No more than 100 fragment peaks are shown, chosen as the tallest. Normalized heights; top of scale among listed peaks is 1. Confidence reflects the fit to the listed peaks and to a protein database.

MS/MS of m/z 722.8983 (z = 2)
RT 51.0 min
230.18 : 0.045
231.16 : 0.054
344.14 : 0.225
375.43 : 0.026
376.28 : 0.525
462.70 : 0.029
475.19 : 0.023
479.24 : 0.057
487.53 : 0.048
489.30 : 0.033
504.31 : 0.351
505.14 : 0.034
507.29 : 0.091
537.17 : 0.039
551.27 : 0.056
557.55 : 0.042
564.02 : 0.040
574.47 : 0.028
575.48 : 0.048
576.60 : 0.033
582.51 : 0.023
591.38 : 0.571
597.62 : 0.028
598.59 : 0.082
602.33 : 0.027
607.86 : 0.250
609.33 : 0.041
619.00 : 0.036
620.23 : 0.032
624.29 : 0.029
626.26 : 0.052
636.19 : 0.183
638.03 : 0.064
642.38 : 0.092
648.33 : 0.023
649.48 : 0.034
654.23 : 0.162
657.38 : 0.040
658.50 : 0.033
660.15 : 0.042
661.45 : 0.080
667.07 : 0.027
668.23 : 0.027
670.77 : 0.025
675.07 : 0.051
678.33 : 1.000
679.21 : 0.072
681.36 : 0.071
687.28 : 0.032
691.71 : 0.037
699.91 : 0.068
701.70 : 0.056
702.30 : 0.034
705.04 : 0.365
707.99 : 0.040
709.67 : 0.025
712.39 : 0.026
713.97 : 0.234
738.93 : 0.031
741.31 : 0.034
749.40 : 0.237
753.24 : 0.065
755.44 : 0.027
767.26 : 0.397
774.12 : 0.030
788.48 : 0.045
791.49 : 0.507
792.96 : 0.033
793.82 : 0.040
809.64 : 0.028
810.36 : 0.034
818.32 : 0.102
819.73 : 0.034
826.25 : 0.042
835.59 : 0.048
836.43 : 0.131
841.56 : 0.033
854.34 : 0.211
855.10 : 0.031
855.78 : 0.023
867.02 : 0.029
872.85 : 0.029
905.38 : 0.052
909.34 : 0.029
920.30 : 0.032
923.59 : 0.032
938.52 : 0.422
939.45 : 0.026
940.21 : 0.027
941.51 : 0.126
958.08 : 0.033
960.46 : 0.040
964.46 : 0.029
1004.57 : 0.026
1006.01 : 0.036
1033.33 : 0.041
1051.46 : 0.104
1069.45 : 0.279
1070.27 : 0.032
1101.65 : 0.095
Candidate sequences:
* TELYFLSSQK[+229.1629] 99%
Molecular formula: C64[13C]4H106N13[15N]O20 | Residues the ladder does not order: T1-E2
Peak identities:
y4 678.33
y3 591.38
y1 376.28
y5 791.49
y6 938.52
b6 767.26
y2 504.31
b9 1069.45
y8^2 607.86
b6-H2O 749.40
precursor-H2O^2 713.97
b3 344.14
b7 854.34
b5-H2O 636.19
b5 654.23
b7-H2O 836.43
b8 941.51
b9-H2O 1051.46
y7 1101.65
b4 507.29
y4 M+1 679.21
a4 479.24
b2 231.16
y2 M+1 505.14
b4-H2O 489.30
b9 M+1 1070.27
y6 M+1 939.45

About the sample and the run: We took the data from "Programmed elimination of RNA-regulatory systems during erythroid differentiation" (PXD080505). Species in the dataset: Homo sapiens and Mus musculus. The study asks how the CTLH (GID) ubiquitin ligase complex, directed by YPEL5, eliminates RNA-regulatory proteins during late erythropoiesis. These runs are the 12 basic reversed-phase fractions of one TMT-multiplexed proteomics experiment on sorted blood reticulocytes, apparently comparing mice deficient in UBE2H or MAEA (CTLH pathway components) with controls. Sample details: material: sorted blood reticulocytes; method: TMT multiplexed, SPS-MS3 with FAIMS; fraction: BPRP fraction 05. Proteolytic enzyme: trypsin. The fragmentation method was CID. Fragment masses are of low resolution, good to about 0.5 m/z.